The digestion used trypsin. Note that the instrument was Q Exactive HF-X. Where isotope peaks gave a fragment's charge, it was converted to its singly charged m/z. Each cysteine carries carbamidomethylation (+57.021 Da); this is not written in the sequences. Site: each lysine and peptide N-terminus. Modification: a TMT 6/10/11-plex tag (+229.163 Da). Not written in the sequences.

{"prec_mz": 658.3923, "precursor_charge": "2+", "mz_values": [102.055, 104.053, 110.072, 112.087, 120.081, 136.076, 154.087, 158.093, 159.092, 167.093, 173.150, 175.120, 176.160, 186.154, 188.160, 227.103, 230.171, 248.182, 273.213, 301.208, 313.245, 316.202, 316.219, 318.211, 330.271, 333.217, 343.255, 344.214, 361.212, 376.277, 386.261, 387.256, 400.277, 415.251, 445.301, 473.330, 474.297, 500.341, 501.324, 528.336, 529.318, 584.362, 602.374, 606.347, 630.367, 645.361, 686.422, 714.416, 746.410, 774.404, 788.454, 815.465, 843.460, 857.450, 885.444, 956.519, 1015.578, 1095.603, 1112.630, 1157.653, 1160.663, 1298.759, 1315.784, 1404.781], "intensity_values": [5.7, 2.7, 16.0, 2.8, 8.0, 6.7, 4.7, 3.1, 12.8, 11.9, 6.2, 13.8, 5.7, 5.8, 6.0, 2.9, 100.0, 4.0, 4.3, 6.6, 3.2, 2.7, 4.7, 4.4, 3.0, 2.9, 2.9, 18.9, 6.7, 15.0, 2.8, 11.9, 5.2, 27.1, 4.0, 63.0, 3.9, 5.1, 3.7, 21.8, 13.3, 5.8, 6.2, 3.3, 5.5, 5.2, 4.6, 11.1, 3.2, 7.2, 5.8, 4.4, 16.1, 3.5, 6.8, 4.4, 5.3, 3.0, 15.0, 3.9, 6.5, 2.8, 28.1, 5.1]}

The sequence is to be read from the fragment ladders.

The 2+ precursor ion, m/z 658.3923, has neutral mass 1314.770 Da.

The y-ion series, read from the C-terminus, with a start of 19.018 (water plus a proton):
y1 376.277: +357.259 = K(+229.16)
y2 473.330: +97.053 = P
y3 602.374: +129.044 = E
y4 788.454: +186.080 = W
From the last y ion to the intact peptide (MH+): 527.32 = residues left unassigned

The b series is read from the N-terminus and starts from a proton (1.007):
b1 344.214: +343.207 = N with the terminal +229.16
b2 415.251: +71.037 = A
b3 528.336: +113.085 = L/I
b4 714.416: +186.080 = W
b5 843.460: +129.044 = E
From the last b ion up to MH+ less water: 454.31 = possibly K(+229.16) + P (order not shown)

The matching sequence is NALWEPK, which has a calculated mass of 1314.770 Da. Note that the steps do not separate L from I.

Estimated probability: 0.99
Fragment matches: 376.28 [y1 +K] | 473.33 [y2 +P] | 602.37 [y3 +E] | 788.45 [y4 +W] | 344.21 [b1 +N] | 415.25 [b2 +A] | 528.34 [b3 +L] | 714.42 [b4 +W] | 843.46 [b5 +E] | 584.36 [y3-18] | 316.22 [a1] | 387.26 [a2] | 500.34 [a3] | 686.42 [a4] | 815.47 [a5] | 1315.78 [prec] | 102.06 [imm(E)] | 159.09 [imm(W)] | 230.17 [cleaved tag]